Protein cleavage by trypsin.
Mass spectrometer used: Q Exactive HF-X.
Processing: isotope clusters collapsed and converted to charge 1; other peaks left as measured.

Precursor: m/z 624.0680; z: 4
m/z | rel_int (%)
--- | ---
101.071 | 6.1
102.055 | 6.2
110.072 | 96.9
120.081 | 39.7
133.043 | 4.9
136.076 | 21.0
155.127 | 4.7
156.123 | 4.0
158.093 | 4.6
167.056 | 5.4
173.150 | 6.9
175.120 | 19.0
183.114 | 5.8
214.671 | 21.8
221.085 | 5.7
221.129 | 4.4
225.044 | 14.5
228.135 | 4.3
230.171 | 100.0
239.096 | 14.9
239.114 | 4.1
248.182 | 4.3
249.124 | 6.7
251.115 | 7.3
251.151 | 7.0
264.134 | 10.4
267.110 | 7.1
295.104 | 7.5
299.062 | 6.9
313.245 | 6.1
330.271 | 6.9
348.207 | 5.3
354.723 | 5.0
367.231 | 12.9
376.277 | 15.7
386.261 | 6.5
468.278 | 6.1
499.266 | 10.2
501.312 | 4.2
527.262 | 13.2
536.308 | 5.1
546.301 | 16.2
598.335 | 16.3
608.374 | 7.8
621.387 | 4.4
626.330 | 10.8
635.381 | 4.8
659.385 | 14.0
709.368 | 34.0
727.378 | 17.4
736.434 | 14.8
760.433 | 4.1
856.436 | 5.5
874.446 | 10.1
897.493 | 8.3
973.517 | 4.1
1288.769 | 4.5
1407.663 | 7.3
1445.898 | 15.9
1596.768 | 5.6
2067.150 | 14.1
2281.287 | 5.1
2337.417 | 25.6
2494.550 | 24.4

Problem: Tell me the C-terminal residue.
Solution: Arginine, R.

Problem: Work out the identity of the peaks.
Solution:
y1 175.120
y5 546.301
y6 659.385
y7 760.433
y8 897.493
y12 1407.663
b1 367.231
b2 527.262
b2 2+ 264.134
b3 626.330
b4 727.378
b5 874.446
b6 973.517
b11 1596.768
y1-NH3 158.093
b4-H2O 709.368
b5-H2O 856.436
a2 499.266
a3 598.335
TF-CO internal 221.129
HT internal 239.114
TF internal 249.124
LH internal 251.151
HE internal 267.110
imm E 102.055
imm H 110.072
imm F 120.081
imm C(cam) 133.043
cleaved tag 230.171

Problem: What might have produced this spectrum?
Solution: {"(tmt)-HC(cam)VTFVLHEEDHTLGNSLR": "99%"}